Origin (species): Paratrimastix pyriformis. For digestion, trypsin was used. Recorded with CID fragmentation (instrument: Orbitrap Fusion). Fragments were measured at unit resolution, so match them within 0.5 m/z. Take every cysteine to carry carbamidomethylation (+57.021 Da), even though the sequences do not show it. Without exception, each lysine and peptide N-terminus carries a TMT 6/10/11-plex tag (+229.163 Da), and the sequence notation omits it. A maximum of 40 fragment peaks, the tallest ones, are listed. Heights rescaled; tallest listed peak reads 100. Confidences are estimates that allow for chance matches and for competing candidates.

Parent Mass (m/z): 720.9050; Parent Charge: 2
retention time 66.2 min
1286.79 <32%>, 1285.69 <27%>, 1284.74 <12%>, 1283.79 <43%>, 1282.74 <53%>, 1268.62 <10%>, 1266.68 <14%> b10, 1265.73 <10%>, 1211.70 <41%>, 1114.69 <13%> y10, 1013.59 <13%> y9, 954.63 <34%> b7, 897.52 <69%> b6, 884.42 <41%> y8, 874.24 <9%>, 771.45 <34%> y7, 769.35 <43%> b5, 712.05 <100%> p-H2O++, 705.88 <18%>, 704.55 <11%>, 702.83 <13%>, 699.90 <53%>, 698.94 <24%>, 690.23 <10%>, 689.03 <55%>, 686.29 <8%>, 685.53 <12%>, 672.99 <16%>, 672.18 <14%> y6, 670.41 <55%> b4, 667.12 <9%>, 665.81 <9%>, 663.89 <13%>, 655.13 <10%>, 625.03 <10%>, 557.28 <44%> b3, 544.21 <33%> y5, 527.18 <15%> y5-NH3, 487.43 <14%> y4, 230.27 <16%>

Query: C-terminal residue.
Arginine, i.e. R.

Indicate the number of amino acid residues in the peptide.
The peptide has 11 residues.

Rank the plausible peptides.
PTEIVQGPSQR (very strong)

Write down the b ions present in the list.
b3, b4, b5, b6, b7 and b10.

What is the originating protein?
Kinesin-like protein (PAPYR_8701, A0ABQ8UFJ9), residues 927 to 937.